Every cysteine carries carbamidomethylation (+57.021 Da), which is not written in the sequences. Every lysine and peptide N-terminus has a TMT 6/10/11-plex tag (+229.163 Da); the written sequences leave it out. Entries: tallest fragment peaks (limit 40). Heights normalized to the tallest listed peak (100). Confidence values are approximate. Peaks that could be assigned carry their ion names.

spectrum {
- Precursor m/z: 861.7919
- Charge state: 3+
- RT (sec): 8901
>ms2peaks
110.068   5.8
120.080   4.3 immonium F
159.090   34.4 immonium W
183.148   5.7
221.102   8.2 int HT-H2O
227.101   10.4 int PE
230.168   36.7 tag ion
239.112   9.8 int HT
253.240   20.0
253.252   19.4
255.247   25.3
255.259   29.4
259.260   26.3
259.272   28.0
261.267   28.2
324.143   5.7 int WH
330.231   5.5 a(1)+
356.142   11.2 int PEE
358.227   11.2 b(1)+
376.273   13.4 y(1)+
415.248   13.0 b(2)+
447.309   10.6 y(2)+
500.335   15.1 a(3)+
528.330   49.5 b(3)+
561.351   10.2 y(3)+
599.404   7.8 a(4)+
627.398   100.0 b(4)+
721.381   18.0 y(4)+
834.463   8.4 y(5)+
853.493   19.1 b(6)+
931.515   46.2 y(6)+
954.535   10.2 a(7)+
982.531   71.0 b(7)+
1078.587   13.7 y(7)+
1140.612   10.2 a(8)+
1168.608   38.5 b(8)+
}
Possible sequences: {"QGIVPEEWHTVFPLCNAK": 0.99}
Modified residues: only the fixed ones | Elemental formula: C113[13C]8H185N27[15N]2O31S | Calculated monoisotopic mass: 2582.3721 Da | Mass error: -7.1 ppm | Explained intensity: 76% | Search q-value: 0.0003 | Residues the ladder does not order: P5-E6, H9-V11

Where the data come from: This one is from Mytilus galloprovincialis. Recorded for this sample: material: oocytes; multiplexed conditions: seawater control, DMSO 1.5 M, ethylene glycol 1.5 M, each cryoprotectant with flash freezing or monitored slow freezing; fraction: 7. Proteolysis: trypsin. Which instrument? LTQ Orbitrap Elite.